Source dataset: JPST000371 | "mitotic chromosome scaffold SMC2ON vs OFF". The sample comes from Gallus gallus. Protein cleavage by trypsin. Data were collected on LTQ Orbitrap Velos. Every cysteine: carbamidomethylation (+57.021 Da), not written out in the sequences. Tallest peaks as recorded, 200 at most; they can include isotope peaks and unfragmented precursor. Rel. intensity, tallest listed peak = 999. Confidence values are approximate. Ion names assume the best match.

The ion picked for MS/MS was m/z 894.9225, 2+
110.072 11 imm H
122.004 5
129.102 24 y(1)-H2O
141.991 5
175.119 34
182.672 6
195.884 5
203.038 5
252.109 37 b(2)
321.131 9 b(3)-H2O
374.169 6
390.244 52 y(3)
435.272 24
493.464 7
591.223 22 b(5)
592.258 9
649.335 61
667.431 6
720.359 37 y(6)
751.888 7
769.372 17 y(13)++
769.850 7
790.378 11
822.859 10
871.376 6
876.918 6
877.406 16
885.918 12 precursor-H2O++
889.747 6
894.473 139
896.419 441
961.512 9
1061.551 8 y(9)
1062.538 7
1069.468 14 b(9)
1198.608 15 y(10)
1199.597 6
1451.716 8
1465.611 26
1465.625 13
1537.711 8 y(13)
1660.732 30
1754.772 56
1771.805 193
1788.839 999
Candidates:
#1 NHSHDHLLDTNDSRK (confidence 0.90)
Modified residues: none; Calculated mass: 1787.8299 Da; Share of listed intensity explained: 11%; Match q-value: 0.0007; Protein: PH-interacting protein (PHIP, F1NXP9); Organism: Gallus gallus